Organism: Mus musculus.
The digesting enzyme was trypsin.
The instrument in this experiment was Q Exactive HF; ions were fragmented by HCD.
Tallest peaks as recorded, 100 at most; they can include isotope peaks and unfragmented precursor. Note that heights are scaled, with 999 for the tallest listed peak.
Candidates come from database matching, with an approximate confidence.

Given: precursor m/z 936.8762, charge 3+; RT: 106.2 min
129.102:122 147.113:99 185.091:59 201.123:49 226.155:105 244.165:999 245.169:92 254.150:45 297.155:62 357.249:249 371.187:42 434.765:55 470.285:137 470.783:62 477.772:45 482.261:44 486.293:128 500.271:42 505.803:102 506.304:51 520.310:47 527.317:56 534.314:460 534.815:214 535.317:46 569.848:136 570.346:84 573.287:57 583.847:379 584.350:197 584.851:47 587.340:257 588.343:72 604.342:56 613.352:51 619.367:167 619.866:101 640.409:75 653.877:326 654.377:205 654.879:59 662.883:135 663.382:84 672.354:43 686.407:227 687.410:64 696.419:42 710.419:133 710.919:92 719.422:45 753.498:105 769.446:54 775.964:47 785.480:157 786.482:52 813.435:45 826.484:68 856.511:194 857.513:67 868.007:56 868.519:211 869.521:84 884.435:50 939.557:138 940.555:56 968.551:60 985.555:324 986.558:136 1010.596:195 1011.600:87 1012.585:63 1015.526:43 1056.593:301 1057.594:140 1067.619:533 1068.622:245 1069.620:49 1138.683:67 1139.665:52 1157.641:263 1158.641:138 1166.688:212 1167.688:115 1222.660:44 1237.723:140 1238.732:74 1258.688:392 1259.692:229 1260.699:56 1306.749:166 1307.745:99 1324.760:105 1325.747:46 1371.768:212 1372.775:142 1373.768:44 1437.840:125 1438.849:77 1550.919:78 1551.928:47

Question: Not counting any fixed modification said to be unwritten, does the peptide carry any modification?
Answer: No modifications to list.

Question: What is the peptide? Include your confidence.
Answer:
  VVRTALLDAAGVASLLTTAEAVVTEIPK | high, 99%

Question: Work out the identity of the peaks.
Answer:
129.10,y1-H2O
147.11,y1
201.12,SL internal
226.16,y2-H2O
244.17,y2
245.17,y2 13C
357.25,y3
434.77,b8++
470.29,b9++
470.78,b9++ 13C
486.29,y4
505.80,b10++
506.30,b10++ 13C
534.31,b11++
534.82,b11++ 13C
535.32,b11++ 13C2
583.85,b12++
584.35,b12++ 13C
584.85,b12++ 13C2
587.34,y5
588.34,y5 13C
619.37,b13++
619.87,b13++ 13C
640.41,b6
653.88,b14-H2O++
654.38,b14-H2O++ 13C
654.88,b14-H2O++ 13C2
662.88,b14++
663.38,b14++ 13C
686.41,y6
687.41,y6 13C
710.42,b15-H2O++
710.92,b15-H2O++ 13C
719.42,b15++
753.50,b7
775.96,b16++
785.48,y7
786.48,y7 13C
826.48,b17++
856.51,y8
857.51,y8 13C
868.01,b18-H2O++
868.52,b8
869.52,b8 13C
939.56,b9
940.56,b9 13C
985.56,y9
986.56,y9 13C
1010.60,b10
1011.60,b10 13C
1056.59,y10
1057.59,y10 13C
1067.62,b11
1068.62,b11 13C
1069.62,b11 13C2
1157.64,y11
1158.64,y11 13C
1166.69,b12
1167.69,b12 13C
1237.72,b13
1238.73,b13 13C
1258.69,y12
1259.69,y12 13C
1260.70,y12 13C2
1306.75,b14-H2O
1307.75,b14-H2O 13C
1324.76,b14
1371.77,y13
1372.78,y13 13C
1373.77,y13 13C2
1437.84,b15
1438.85,b15 13C
1550.92,b16
1551.93,b16 13C

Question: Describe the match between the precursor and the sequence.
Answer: The computed m/z is 936.8742; the error is therefore +2.1 ppm.